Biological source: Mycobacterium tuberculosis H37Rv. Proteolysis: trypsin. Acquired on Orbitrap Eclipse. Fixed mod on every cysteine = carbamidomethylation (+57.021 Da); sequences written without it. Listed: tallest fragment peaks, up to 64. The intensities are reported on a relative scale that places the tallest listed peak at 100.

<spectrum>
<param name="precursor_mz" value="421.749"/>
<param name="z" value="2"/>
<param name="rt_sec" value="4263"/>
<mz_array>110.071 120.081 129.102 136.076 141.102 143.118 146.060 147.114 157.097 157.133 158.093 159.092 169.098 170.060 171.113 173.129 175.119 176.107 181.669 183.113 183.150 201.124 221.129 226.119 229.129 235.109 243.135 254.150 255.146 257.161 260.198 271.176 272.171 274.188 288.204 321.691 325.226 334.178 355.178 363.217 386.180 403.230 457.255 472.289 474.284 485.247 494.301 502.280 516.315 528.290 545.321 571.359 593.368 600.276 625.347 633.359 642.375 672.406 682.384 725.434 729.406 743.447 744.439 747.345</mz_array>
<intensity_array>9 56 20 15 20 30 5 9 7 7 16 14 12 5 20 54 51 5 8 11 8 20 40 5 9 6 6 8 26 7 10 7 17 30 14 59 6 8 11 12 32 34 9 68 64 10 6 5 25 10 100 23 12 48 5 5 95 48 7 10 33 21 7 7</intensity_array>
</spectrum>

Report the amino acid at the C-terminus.
R (arginine).

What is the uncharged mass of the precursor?
By the relation M = (m/z − 1.00728) × 2, M is 841.483 Da.

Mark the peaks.
mz,ion
175.119,y1 +R
288.204,y2 +L
474.284,y3 +W
545.321,y4 +A
642.375,y5 +P
321.691,y5^2
729.406,y6 +S
201.124,b2 +IS
158.093,y1-NH3
271.176,y2-NH3
457.255,y3-NH3
528.290,y4-NH3
625.347,y5-NH3
183.113,b2-H2O
173.129,a2
141.102,internal PA-CO
169.098,internal PA
355.178,internal PAW
159.092,imm. W

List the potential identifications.
ISPAWLR (prob. 0.99)
Probably co-isolated: VATVSLPR [z=2] - b2 171.113, y2 272.171, y4 472.289, y5 571.359, y6 672.406, y7 743.447